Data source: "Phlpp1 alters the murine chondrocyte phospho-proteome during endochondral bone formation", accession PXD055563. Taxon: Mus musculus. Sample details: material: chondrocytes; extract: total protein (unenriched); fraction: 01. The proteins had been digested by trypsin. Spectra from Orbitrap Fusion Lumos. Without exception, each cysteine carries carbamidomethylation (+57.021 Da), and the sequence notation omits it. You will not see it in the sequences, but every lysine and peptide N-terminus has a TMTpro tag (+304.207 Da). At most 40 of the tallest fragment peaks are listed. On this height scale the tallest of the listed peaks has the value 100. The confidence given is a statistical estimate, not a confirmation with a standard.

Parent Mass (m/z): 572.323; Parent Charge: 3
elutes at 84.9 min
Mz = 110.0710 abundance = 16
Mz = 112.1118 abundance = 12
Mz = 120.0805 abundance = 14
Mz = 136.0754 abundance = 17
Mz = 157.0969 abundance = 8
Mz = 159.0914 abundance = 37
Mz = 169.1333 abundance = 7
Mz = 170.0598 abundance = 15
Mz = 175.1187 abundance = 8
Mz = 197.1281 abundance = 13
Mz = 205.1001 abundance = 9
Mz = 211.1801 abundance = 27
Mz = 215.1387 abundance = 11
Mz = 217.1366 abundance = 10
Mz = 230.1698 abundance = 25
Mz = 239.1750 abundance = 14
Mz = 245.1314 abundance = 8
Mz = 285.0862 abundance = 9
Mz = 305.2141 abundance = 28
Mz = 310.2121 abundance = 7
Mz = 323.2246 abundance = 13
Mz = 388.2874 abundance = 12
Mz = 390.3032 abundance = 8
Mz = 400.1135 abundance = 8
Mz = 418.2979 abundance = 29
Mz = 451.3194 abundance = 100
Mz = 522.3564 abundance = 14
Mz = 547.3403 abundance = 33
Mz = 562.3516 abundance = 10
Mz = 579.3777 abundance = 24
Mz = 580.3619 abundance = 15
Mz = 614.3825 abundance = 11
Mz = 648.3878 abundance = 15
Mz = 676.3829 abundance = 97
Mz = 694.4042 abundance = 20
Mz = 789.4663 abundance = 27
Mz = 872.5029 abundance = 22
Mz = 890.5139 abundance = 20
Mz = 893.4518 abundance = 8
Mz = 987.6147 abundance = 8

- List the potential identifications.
  LEEITMDGAK (prob. 99%)

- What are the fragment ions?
  int(IT-H2O) 197.1281, int(IT) 215.1387, cleaved tag 305.2141, a1 390.3032, b1 418.2979, y1 451.3194, y2 522.3564, b2 547.3403, y3-NH3 562.3516, y3 579.3777, a3 648.3878, b3 676.3829, y4 694.4042, b4 789.4663, b5-H2O 872.5029, b5 890.5139

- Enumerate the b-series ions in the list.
  b1, b2, b3, b4 and b5.